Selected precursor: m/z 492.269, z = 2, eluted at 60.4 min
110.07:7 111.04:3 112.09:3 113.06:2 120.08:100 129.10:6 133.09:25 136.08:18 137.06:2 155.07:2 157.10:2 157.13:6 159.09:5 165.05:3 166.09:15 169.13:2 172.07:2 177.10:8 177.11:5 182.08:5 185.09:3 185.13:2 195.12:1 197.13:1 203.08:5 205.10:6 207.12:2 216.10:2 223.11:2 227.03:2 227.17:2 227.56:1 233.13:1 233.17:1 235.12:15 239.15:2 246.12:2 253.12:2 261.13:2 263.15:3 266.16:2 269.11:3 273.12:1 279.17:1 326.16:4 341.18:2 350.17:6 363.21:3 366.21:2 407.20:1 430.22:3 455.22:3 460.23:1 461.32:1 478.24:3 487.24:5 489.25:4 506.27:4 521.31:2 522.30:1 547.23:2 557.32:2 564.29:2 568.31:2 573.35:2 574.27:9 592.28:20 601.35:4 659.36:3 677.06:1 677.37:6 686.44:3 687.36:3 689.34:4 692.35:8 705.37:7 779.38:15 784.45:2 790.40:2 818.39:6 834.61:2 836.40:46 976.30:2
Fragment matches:
- y1, 166.09
- y2, 279.17
- b2, 235.12
- b4, 407.20
- b5, 478.24
- b6, 592.28
- b7, 705.37
- b5-18, 460.23
- b6-18, 574.27
- b7-18, 687.36
- a2, 207.12
- a6, 564.29
- a7, 677.37
- int PTAA, 341.18
- int PTAAN, 455.22
- int PTAANI, 568.31
- imm H, 110.07
- imm F, 120.08
Ranking: {"HPTAANILF": "99%"}
Chemical formula: C46H70N12O12
Bond coverage: 6 of 8
Neutral mass: 982.523 Da
Residues whose order the peaks leave open: H1-P2, T3-A4

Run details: This one is from Homo sapiens. Recorded for this sample: material: lung tumor tissue; clinical group: non-small cell lung carcinoma; extract: MHC class I immunoprecipitation (W6/32), eluted peptides. No protease was added before measurement. For these measurements the instrument was orbitrap.